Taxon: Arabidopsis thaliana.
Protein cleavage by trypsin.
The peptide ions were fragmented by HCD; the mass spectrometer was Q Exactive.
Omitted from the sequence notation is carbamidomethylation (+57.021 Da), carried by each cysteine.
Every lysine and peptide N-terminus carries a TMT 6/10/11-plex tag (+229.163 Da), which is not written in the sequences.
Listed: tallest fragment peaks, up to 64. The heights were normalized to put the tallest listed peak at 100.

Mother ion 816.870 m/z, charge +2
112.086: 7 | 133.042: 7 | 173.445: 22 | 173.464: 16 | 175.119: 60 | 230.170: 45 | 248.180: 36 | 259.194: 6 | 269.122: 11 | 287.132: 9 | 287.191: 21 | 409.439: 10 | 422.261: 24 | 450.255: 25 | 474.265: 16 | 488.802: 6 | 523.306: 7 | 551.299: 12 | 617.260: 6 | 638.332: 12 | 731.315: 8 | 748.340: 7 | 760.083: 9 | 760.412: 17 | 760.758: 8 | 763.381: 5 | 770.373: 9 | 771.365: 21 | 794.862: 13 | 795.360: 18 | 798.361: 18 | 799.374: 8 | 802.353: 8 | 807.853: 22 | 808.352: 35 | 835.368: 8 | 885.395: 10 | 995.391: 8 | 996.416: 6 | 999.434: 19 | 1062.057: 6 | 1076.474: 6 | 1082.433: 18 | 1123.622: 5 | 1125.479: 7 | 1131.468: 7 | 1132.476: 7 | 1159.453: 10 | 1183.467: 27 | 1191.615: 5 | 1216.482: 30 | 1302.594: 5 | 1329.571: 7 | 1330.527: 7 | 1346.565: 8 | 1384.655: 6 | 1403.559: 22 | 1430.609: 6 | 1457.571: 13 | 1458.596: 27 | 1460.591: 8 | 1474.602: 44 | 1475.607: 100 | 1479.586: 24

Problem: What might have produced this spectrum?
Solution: GYTSCSNCGIER, probability 99%

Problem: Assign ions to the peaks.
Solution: [(175.12, "y1"), (230.17, "whole tag"), (808.35, "p-NH3²⁺"), (1216.48, "b9"), (1183.47, "y10"), (1458.60, "b11"), (450.26, "b2"), (422.26, "a2"), (807.85, "p-H2O²⁺"), (287.19, "b1"), (999.43, "b7"), (798.36, "b5"), (1082.43, "y9"), (474.27, "y4"), (551.30, "b3"), (638.33, "b4"), (885.40, "b6"), (1159.45, "b8"), (287.13, "y2-NH3"), (1346.57, "y11"), (995.39, "y8"), (731.32, "y6-NH3"), (835.37, "y7"), (1329.57, "b10"), (1132.48, "a8 iso1"), (523.31, "a3"), (748.34, "y6"), (133.04, "immonium C(cam)"), (1131.47, "a8"), (112.09, "immonium R-NH3"), (617.26, "y5-NH3"), (1430.61, "a11"), (259.19, "a1")]

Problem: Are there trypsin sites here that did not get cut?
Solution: Missed sites: 0.

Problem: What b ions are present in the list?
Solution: b1, b2, b3, b4, b5, b6, b7, b8, b9, b10 and b11.

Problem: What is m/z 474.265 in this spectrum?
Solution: m/z 474.265: y4, the last 4 residues (GIER), charge 1+.

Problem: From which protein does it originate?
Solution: Zinc knuckle (CCHC-type) family protein (At5g20220, A0A1P8BB42), residues 115 to 126 (shared; other genes: 5).